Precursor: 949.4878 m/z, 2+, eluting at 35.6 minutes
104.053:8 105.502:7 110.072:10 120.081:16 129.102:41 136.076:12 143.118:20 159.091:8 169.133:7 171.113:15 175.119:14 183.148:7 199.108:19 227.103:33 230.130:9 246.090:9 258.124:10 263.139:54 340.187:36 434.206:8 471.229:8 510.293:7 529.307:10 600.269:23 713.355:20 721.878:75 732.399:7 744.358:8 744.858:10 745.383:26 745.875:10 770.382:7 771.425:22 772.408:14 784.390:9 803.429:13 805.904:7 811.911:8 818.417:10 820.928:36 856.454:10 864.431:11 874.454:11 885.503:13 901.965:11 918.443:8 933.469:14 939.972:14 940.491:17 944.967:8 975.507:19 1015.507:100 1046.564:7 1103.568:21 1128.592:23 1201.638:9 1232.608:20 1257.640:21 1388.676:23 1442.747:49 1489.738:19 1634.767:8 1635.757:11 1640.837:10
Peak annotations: 159.091 [Imm-W] | 175.119 [y1] | 230.130 [a2] | 258.124 [b2] | 340.187 [int PLE] | 721.878 [y12^2] | 772.408 [y13^2] | 820.928 [y14^2] | 856.454 [y15^2] | 874.454 [y7] | 940.491 [precursor-H2O^2] | 975.507 [y8] | 1103.568 [y9] | 1232.608 [y10] | 1442.747 [y12] | 1640.837 [y14]
Possible identities:
1. WAPTPLEQTESLEQLR	0.99
PTMs: none
Calculated monoisotopic mass: 1896.9581 Da
Precursor error: +1.5 ppm
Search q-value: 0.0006
Species: Akkermansia muciniphila

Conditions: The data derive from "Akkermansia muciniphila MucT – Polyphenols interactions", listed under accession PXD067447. The specimen is from Akkermansia muciniphila ATCC BAA-835. Sample conditions: strain: MucT (ATCC BAA-835); material: cells; medium: basal medium; treatment: vehicle control; time: 21 h. The peptides come from proteins digested with trypsin. Instrument: Orbitrap Exploris 480 (fragmentation by HCD).